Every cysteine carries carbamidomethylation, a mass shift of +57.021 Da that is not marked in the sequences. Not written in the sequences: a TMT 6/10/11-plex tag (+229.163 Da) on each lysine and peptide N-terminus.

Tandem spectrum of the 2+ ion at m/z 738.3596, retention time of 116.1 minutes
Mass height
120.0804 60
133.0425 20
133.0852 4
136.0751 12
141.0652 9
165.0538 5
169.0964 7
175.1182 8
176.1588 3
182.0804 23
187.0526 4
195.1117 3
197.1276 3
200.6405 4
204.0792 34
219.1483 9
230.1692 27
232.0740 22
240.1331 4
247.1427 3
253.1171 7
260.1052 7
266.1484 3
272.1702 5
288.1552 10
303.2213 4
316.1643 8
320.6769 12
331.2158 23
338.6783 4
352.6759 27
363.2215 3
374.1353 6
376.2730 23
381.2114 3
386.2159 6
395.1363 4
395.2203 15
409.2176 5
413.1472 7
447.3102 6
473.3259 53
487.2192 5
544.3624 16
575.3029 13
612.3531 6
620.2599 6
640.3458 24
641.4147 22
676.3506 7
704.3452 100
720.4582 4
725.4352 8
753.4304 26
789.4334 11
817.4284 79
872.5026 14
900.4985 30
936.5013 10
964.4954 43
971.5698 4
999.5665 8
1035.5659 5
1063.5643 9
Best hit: TPM(ox)EIFVCAY (prob. 99%)
Modified residues: oxidation on M3 | Molecular formula: C64[13C]4H103N12[15N]O19S2 | Monoisotopic mass: 1474.7039 Da | Error: +0.5 ppm | Bond coverage: 8 of 9 | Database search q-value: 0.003 | Protein: Vitamin D-binding protein (GC, Q3MHN5) | Location: 303-312 | Precursor neutral mass: 1474.705 Da | Order taken from the database: P2-M3
Fragment matches:
182.0804	y1 +Y
253.1171	y2 +A
413.1472	y3 +C
331.2158	b1 +T
575.3029	b3 +PM(ox)
704.3452	b4 +E
817.4284	b5 +I
964.4954	b6 +F
1063.5643	b7 +V
395.1363	y3-H2O
640.3458	b4-CH4SO
753.4304	b5-CH4SO
900.4985	b6-CH4SO
999.5665	b7-CH4SO
303.2213	a1
676.3506	a4
789.4334	a5
936.5013	a6
1035.5659	a7
374.1353	int PM(ox)E
487.2192	int PM(ox)EI
120.0804	immonium F
133.0425	immonium C(cam)
136.0751	immonium Y
230.1692	intact tag

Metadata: The material is from Homo sapiens. The sample: material: cells; medium: IMDM with GlutaMAX and 10% fetal bovine serum; extract: pSer/pThr phosphopeptides (Ti4+-IMAC). The peptides come from proteins digested with trypsin. MS instrument: Q Exactive Plus | fragmentation: HCD.